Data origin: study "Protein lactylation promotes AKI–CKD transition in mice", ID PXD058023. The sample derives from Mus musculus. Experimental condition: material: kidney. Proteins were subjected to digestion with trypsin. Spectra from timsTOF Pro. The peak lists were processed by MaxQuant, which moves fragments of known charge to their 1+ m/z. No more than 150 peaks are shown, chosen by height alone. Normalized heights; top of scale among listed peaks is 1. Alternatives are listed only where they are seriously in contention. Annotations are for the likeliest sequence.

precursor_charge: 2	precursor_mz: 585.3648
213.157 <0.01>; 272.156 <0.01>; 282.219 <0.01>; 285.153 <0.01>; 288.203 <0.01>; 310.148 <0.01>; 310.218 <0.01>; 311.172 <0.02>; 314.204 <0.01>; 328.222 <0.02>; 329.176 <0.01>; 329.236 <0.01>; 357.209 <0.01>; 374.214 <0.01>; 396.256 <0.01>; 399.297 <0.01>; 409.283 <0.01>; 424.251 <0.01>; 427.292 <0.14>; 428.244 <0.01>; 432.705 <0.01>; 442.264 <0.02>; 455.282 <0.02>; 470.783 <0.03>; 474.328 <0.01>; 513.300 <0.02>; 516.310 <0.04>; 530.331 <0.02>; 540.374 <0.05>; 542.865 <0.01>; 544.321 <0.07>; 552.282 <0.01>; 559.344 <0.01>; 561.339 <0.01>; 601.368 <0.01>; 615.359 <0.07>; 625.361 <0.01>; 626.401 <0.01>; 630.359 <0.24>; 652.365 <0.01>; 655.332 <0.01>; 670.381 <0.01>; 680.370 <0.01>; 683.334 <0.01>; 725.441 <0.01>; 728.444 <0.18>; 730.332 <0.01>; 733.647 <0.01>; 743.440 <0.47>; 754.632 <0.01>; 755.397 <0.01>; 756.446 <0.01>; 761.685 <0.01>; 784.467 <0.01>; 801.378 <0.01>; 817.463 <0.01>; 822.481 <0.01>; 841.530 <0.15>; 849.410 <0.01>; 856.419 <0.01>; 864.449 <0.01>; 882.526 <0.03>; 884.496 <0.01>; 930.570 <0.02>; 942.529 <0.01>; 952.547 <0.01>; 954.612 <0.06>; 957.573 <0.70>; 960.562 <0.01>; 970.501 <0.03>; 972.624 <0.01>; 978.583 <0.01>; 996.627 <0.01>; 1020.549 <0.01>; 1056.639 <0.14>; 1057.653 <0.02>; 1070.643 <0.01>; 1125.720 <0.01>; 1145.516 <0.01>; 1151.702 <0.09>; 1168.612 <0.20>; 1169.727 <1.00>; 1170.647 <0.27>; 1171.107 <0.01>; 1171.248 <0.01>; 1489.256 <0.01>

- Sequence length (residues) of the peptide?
  A total of 9 residues.

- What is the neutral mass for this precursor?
  1168.715 Da, which is the difference m/z − 1.00728 multiplied by 2.

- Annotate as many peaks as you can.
  288.20  y2
516.31  y4
630.36  y5
743.44  y6
957.57  y7
1056.64  y8
213.16  b2
427.29  b3
540.37  b4
882.53  b7
470.78  y7-17^2
409.28  b3-18
978.58  b8-17
399.30  a3
1169.73  precursor
314.20  internal VK[+86.0368]
328.22  internal K[+86.0368]L
442.26  internal K[+86.0368]LN

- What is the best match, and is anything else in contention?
  LVK[+86.0368]LNEVIR - 0.90

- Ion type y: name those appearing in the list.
  y2, y4, y5, y6, y7 and y8.

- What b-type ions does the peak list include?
  b2, b3, b4 and b7.

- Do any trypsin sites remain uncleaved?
  No missed sites.

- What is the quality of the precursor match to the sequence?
  Compared with the calculated m/z (585.3663), the error amounts to -2.5 ppm.